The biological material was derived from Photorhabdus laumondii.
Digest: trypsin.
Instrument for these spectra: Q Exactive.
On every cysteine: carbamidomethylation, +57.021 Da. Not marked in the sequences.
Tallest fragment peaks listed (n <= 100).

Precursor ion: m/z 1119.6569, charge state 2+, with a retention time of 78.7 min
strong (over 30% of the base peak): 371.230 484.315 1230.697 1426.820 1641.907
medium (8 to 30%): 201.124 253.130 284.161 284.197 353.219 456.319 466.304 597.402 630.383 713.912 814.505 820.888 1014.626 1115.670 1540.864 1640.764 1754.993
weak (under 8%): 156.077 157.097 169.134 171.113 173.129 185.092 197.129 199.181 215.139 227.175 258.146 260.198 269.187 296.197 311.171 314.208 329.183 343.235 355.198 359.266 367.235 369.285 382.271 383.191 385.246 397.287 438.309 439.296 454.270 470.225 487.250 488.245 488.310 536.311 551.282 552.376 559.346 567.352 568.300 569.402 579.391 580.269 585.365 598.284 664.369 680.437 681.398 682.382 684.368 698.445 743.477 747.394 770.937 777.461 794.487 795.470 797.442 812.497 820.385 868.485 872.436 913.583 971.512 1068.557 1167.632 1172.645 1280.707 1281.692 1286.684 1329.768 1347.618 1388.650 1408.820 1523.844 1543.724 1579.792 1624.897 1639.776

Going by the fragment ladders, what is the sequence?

Since the precursor at m/z 1119.6569 has charge 2+, its neutral mass is 2237.299 Da.

The y series is read from the C-terminus and starts from water plus a proton (19.018):
y2 260.198: +241.180 = a gap that may be K + L/I (this step gives no order)
y3 359.266: +99.068 = V
y4 488.310: +129.044 = E
y5 559.346: +71.036 = A
y6 630.383: +71.037 = A
y8 814.505: +184.122 = a gap that may be A + L/I (this step gives no order)
y9 913.583: +99.078 = V
y10 1014.626: +101.043 = T
y11 1115.670: +101.044 = T
y12 1230.697: +115.027 = a gap consistent with D
y13 1329.768: +99.071 = V
y14 1426.820: +97.052 = P
y15 1540.864: +114.044 = N
y16 1641.907: +101.043 = T
y17 1754.993: +113.086 = L/I
From the end of the y ladder to the whole peptide (MH+): 483.31 = a gap of unknown composition

The b series is read from the N-terminus and starts from a proton (1.007):
b2 201.124: +200.117 = a gap that may be L/I + S, or T + V (this step gives no order)
b3 314.208: +113.084 = L/I
b4 371.230: +57.022 = G
b5 484.315: +113.085 = L/I
b6 597.402: +113.087 = L/I
b7 698.445: +101.043 = T
b8 812.497: +114.052 = N

What the steps support is <gap 200.117>LGLLTNPV<gap 115.027>TTV<gap 184.122>AAEV<gap 241.180>; they leave the rest open. Any L could be I.

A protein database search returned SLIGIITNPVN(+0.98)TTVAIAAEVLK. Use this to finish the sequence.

SL accounts for the 200.117 gap (calc. 200.116).
N(+0.98) accounts for the 115.027 gap (calc. 115.027).
AI accounts for the 184.122 gap (calc. 184.121).
LK accounts for the 241.180 gap (calc. 241.179).
The peptide's calculated mass is 2237.288 Da.

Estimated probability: 99%
Matched peaks:
  169.134 PV-CO internal
  171.113 IG internal
  173.129 a2
  197.129 PV internal
  199.181 LI-CO internal
  201.124 b2
  215.139 IT internal
  227.175 LI internal
  260.198 y2
  284.197 LIG internal
  296.197 b3-H2O
  311.171 NPV internal
  314.208 b3
  329.183 ITN internal
  343.235 a4
  353.219 b4-H2O
  359.266 y3
  371.230 b4
  385.246 GIIT internal
  397.287 LIGI internal
  456.319 a5
  466.304 b5-H2O
  484.315 b5
  488.310 y4
  559.346 y5
  569.402 a6
  579.391 b6-H2O
  597.402 b6
  630.383 y6
  680.437 b7-H2O
  698.445 b7
  713.912 y14^2
  770.937 y15^2
  794.487 b8-H2O
  795.470 b8-NH3
  812.497 b8
  814.505 y8
  913.583 y9
  1014.626 y10
  1115.670 y11
  1230.697 y12
  1329.768 y13
  1408.820 y14-H2O
  1426.820 y14
  1523.844 y15-NH3
  1540.864 y15
  1624.897 y16-NH3
  1641.907 y16
  1754.993 y17